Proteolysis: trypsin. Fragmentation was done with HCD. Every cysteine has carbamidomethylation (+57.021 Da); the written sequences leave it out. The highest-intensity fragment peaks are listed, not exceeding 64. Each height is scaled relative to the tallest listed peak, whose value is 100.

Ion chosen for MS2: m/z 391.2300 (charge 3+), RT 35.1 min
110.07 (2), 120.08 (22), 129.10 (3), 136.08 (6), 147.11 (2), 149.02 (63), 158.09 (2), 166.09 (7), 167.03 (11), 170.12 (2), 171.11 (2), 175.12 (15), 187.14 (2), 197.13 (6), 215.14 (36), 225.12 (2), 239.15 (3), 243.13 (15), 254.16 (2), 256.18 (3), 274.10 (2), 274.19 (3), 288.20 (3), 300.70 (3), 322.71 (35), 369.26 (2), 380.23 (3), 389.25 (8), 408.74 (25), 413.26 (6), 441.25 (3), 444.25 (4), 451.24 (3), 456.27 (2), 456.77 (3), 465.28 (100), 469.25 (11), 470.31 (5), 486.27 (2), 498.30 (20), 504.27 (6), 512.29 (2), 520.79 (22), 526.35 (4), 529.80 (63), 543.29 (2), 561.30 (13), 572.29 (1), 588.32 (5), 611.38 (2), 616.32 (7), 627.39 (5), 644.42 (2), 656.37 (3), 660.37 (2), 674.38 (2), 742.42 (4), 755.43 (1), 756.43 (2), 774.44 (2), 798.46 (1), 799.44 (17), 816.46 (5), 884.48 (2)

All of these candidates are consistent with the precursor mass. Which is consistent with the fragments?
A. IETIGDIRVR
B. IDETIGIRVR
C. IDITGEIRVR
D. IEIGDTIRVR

Answer: D

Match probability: 0.99
Peak assignments:
175.12  y1
274.19  y2
644.42  y5
322.71  y5++
380.23  y6++
816.46  y7
408.74  y7++
465.28  y8++
529.80  y9++
243.13  b2
158.09  y1-NH3
256.18  y2-H2O
413.26  y3-NH3
526.35  y4-NH3
627.39  y5-NH3
742.42  y6-NH3
798.46  y7-H2O
799.44  y7-NH3
456.27  y8-H2O++
456.77  y8-NH3++
520.79  y9-H2O++
225.12  b2-H2O
215.14  a2
171.11  int IG
274.10  int GDT
369.26  int IRV
470.31  int TIRV
486.27  int DTIR